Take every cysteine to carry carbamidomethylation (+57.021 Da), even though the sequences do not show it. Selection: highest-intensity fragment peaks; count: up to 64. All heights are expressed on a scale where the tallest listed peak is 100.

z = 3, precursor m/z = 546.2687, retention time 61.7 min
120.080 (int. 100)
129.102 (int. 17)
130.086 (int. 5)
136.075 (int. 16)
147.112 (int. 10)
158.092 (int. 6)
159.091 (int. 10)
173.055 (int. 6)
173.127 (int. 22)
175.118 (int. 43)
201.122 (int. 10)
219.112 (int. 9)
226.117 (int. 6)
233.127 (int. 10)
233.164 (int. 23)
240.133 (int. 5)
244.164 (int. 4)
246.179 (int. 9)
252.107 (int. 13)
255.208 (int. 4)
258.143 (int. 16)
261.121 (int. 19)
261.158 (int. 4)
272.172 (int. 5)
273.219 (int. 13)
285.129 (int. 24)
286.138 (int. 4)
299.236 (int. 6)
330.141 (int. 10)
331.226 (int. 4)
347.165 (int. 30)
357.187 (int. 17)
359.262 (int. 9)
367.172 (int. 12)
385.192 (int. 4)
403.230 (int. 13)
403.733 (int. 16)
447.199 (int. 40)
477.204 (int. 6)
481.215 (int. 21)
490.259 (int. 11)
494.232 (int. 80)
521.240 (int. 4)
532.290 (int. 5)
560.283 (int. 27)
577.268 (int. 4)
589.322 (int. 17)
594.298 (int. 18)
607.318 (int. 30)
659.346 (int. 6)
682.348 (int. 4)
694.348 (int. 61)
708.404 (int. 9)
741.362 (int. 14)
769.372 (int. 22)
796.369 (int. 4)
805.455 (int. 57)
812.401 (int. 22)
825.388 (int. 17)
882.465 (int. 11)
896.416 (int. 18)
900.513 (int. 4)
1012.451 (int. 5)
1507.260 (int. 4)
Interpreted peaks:
- immonium F, 120.080
- y1-NH3, 158.092
- internal-GD, 173.055
- internal-SL-CO, 173.127
- y1, 175.118
- internal-SL, 201.122
- internal-FA, 219.112
- internal-LF-CO, 233.164
- internal-HN, 252.107
- internal-LF, 261.158
- y3-NH3, 330.141
- y3, 347.165
- b3, 367.172
- y4-NH3, 477.204
- b4, 481.215
- y4, 494.232
- b5-NH3, 577.268
- b5, 594.298
- y5, 607.318
- y6, 694.348
- b6, 741.362
- b7, 812.401
- y7, 825.388
- y8, 896.416
- b9-H2O, 1012.451
Match: TQHNLFAMSLFGDR
Probability correct: 0.99
PTMs: none | Matched intensity: 56% | Backbone bonds with an ion: 10 of 13 | From protein: Pro-epidermal growth factor (EGF, P01133) | Position in protein: 245-258 | Species: Homo sapiens | Residues the ladder does not order: T1-H3, G12-D13

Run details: The sample analysed here came from Homo sapiens. Peptides were fragmented with HCD.